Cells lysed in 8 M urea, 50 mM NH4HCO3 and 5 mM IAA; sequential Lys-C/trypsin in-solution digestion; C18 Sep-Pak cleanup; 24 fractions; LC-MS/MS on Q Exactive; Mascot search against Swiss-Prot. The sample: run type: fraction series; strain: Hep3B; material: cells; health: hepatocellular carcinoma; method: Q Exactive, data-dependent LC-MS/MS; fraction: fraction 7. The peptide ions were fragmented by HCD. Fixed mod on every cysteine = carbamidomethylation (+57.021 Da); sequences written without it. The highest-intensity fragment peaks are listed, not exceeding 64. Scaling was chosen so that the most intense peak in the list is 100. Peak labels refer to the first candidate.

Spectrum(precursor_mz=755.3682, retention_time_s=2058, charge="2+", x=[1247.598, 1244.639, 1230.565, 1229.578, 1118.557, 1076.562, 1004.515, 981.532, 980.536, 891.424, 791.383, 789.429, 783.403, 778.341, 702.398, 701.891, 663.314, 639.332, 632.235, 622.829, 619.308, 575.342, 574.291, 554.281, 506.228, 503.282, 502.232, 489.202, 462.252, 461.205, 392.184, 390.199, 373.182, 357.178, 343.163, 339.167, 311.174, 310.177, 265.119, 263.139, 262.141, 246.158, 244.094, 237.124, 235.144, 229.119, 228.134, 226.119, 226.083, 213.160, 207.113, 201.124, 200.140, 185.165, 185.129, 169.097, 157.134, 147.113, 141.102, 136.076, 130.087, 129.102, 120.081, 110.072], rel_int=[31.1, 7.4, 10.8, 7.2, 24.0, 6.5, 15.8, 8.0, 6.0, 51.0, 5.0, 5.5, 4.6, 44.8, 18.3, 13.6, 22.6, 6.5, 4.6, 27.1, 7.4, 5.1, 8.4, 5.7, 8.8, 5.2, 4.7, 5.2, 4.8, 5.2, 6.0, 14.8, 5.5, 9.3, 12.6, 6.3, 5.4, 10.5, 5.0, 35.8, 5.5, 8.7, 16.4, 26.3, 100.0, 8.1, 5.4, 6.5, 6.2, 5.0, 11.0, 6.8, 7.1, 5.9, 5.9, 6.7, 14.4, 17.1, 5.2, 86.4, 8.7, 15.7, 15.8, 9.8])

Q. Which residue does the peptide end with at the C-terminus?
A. Lysine, written K.

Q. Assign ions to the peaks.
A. y(1)-H2O (129.10) | y(1)-NH3 (130.09) | immonium Y (136.08) | y(1) (147.11) | int NL-CO (200.14) | int VE-CO (201.12) | int EN-H2O (226.08) | int NL (228.13) | int VE (229.12) | a(2) (235.14) | int EN (244.09) | b(2) (263.14) | int ENL-H2O (339.17) | int VEN (343.16) | int ENL (357.18) | y(3) (390.20) | b(3) (392.18) | b(4)-NH3 (489.20) | int LIDC (502.23) | y(4) (503.28) | b(4) (506.23) | b(5) (619.31) | y(5) (663.31) | y(6) (778.34) | y(7) (891.42) | y(8) (1004.52) | y(9) (1118.56) | y(10)-H2O (1229.58) | y(10)-NH3 (1230.57) | y(10) (1247.60)

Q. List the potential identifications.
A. YVENLIDCLNEK
Match probability: 99%

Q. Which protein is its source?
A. Intron Large complex component GCFC2 (GCFC2, P16383), residues 329 to 340.

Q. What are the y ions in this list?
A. y1, y3, y4, y5, y6, y7, y8, y9 and y10.